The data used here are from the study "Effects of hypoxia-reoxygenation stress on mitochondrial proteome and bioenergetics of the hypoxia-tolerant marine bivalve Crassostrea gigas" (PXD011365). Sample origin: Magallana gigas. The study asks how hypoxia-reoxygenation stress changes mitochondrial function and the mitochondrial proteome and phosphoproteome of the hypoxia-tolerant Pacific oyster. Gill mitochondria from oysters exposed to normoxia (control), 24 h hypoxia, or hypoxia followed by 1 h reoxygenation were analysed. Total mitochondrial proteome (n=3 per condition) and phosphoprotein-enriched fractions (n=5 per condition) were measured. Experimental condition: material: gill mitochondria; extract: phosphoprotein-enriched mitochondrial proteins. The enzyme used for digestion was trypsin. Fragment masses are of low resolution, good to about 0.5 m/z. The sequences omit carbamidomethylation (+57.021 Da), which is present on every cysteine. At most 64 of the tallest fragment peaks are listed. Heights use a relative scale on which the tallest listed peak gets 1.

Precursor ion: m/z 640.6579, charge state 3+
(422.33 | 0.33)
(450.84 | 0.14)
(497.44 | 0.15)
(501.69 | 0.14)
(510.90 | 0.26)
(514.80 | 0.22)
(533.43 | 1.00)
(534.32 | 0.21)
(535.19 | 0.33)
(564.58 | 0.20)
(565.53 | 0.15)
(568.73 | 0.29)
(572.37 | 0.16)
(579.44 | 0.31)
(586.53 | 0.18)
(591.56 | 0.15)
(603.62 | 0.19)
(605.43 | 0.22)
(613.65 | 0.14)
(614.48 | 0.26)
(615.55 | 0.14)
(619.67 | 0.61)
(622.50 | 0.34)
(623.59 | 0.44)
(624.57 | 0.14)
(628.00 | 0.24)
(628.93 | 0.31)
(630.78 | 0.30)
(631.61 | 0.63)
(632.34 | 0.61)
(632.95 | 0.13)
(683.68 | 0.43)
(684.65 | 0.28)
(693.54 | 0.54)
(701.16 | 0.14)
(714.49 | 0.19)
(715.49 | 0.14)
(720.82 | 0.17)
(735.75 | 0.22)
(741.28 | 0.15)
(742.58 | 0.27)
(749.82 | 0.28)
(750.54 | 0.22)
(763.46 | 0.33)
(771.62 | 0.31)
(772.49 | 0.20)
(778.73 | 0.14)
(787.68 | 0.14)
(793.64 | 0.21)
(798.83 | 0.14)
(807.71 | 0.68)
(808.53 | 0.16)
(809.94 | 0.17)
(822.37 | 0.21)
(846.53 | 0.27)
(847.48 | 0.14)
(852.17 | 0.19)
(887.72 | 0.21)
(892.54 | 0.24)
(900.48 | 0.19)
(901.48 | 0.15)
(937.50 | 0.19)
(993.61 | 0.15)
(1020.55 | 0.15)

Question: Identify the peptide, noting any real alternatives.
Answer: LREQMLEQEDLISMGK
Estimated probability: 99%
Alternatives: none close

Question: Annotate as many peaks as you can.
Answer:
422.33 y4
450.84 b7(2+)
510.90 y9(2+)
514.80 b8(2+)
535.19 y5
579.44 b9(2+)
693.54 b11(2+)
763.46 y7
771.62 b6
772.49 b6 13C
793.64 b13(2+)
887.72 b15(2+)
892.54 y8
900.48 b7
1020.55 y9

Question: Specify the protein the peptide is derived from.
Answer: Kinesin-like protein (A0A8W8M462), residues 446 to 461; the same sequence is also encoded elsewhere (other genes: 1).

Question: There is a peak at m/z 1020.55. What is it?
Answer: Assignment for m/z 1020.55: y9, i.e. the last 9 residues (QEDLISMGK), charge 1+.

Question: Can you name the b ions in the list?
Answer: b6, b7, b8, b9, b11, b13 and b15.